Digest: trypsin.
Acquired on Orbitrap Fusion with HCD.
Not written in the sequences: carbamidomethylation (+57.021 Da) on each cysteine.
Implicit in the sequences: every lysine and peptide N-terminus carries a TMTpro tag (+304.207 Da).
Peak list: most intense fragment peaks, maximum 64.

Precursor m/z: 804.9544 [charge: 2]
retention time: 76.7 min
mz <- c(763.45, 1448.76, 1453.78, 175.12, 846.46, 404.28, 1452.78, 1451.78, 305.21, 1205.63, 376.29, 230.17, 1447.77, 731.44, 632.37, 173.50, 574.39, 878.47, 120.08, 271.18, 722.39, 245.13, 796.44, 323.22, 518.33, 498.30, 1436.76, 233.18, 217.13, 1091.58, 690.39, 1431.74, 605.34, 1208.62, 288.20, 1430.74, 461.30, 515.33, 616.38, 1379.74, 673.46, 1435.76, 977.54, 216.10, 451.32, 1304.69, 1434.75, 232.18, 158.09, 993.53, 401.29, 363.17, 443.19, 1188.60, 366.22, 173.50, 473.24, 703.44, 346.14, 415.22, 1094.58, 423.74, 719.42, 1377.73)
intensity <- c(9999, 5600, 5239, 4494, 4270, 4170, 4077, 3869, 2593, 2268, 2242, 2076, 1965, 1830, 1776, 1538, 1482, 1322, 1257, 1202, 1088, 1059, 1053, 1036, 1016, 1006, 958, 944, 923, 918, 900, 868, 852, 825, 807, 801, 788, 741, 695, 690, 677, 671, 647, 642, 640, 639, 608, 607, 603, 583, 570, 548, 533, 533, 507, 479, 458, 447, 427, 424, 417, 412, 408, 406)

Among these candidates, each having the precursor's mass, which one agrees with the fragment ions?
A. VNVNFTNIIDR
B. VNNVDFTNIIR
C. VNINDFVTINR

VNNVDFTNIIR, labeled B.

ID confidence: 99%
Identified fragments: 763.45 is y6, 175.12 is y1, 846.46 is b5, 404.28 is b1, 305.21 is intact tag, 1205.63 is y10, 376.29 is a1, 731.44 is b4, 632.37 is b3, 878.47 is y7, 120.08 is immonium F, 271.18 is y2-17, 796.44 is p-17(2+), 518.33 is b2, 498.30 is y4-17, 1091.58 is y9, 1208.62 is b8, 288.20 is y2, 515.33 is y4, 616.38 is y5, 977.54 is y8, 216.10 is int TN, 158.09 is y1-17, 993.53 is b6, 401.29 is y3, 363.17 is int FTN, 443.19 is int NNVD, 1188.60 is y10-17, 703.44 is a4, 1094.58 is b7